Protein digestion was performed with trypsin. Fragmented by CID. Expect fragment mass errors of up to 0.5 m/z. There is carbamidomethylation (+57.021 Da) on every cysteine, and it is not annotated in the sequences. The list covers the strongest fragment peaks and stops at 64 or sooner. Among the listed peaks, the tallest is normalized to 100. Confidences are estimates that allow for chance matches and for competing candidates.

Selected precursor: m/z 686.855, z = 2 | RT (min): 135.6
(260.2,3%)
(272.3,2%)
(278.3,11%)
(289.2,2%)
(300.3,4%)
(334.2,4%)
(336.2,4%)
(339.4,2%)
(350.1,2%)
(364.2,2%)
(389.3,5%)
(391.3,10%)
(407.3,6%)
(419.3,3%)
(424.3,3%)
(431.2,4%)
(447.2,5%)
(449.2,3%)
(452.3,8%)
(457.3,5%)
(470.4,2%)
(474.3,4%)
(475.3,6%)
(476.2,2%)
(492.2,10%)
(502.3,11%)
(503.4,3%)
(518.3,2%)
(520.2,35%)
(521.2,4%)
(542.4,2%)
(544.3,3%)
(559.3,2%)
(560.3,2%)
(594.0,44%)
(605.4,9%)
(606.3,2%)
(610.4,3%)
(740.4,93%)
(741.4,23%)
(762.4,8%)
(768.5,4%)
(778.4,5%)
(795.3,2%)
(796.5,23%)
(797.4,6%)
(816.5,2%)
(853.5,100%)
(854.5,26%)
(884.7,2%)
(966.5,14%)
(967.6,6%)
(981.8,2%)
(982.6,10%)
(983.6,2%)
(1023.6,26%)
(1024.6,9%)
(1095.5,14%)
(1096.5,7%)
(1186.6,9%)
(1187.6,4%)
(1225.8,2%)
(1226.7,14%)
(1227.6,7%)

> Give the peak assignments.
y(2) +MK = 278.3, y(3) +L = 391.3, y(5) +YW = 740.4, y(6) +L = 853.5, y(7) +L = 966.5, y(8) +G = 1023.6, y(9) +Y = 1186.6, y(9)^2 = 594.0, b(3) +ADY = 350.1, b(4) +G = 407.3, b(5) +L = 520.2, b(7) +LY = 796.5, b(8) +W = 982.6, b(9) +L = 1095.5, b(10) +M = 1226.7, y(2)-H2O = 260.2, y(4)-H2O = 559.3, y(4)-NH3 = 560.3, b(4)-H2O = 389.3, b(5)-H2O = 502.3, b(7)-H2O = 778.4, a(5) = 492.2, a(6) = 605.4, a(7) = 768.5, b(5)-H2O+i = 503.4, b(5)+i = 521.2, y(5)+i = 741.4, b(7)+i = 797.4, y(6)+i = 854.5, y(7)+i = 967.6, b(8)+i = 983.6, y(8)+i = 1024.6, b(9)+i = 1096.5, y(9)+i = 1187.6, b(10)+i = 1227.6

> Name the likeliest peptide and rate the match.
ADYGLLYWLMK
ID confidence: 0.99

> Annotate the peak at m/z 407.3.
m/z 407.3 is assigned as b(4), that is, the first 4 residues (ADYG), charge 1+.

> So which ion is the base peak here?
The peak at m/z 853.5 is assigned to y(6), which represents the last 6 residues (LYWLMK), charge 1+.

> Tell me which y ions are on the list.
y2, y3, y5, y6, y7, y8 and y9.